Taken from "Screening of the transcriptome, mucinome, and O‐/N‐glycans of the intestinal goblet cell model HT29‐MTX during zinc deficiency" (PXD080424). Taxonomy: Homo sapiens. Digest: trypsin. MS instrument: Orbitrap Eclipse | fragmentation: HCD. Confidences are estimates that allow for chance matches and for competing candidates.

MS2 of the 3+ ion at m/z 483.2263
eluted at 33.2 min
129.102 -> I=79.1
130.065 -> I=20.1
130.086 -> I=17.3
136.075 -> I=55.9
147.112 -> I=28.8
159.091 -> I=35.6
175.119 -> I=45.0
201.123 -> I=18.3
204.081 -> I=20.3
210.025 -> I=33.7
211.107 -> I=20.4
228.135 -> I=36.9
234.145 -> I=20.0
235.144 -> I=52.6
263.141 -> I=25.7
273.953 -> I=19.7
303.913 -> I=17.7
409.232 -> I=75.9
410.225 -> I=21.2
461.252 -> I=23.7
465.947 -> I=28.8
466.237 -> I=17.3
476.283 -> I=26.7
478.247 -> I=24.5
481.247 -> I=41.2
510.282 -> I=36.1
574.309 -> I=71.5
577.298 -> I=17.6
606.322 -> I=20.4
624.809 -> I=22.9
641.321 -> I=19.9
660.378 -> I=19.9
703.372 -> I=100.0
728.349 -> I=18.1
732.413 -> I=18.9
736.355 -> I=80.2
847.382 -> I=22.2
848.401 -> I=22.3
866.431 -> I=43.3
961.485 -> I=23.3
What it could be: {"KCQSWSSMTPHR": "90%"}
Modified residues: none
Molecular formula: C60H94N20O18S2
Theoretical neutral mass: 1446.6496 Da
Bonds covered: 5 of 11
Assigned peaks:
175.12  y1 +R
409.23  y3 +PH
510.28  y4 +T
641.32  y5 +M
728.35  y6 +S
159.09  imm(W)